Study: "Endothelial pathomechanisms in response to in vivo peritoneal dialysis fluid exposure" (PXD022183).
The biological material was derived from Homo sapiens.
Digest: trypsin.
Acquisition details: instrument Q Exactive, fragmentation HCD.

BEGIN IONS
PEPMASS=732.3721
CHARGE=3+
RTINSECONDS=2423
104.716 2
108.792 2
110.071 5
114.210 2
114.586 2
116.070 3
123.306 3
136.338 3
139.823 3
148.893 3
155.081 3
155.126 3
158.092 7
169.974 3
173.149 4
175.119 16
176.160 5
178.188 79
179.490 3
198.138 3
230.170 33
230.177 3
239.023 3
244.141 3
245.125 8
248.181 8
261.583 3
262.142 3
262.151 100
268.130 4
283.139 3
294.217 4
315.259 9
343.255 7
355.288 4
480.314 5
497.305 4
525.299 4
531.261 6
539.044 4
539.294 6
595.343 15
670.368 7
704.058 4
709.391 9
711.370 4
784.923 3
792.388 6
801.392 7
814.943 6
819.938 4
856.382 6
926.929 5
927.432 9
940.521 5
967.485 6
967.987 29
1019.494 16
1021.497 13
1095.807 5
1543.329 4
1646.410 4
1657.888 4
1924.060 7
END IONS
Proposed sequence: (tmt)-LHDEK(tmt)EETAGSYDSR
Estimated probability: 99%
Mods: a TMT 6/10/11-plex tag on the N-terminus and a TMT 6/10/11-plex tag on K5
Molecular formula: C87[13C]8H149N23[15N]2O34
Calculated mass: 2194.0908 Da
Precursor error: +1.7 ppm
Backbone bonds with an ion: 7 of 14
Protein match: Protein diaphanous homolog 1 (DIAPH1, O60610)
Species: Homo sapiens
Residues the ladder does not order: E4-E7, T8-G10, S11-D13
Peak annotations: imm(H) = 110.07, y1-NH3 = 158.09, y1 = 175.12, tag ion = 230.17, y2-H2O = 244.14, y2-NH3 = 245.13, y2 = 262.15, a1 = 315.26, b1 = 343.26, b2 = 480.31, b3 = 595.34, b7++ = 670.37, b10++ = 784.92, y8 = 856.38, y14++ = 926.93, y14++ 13C = 927.43, b13++ = 967.49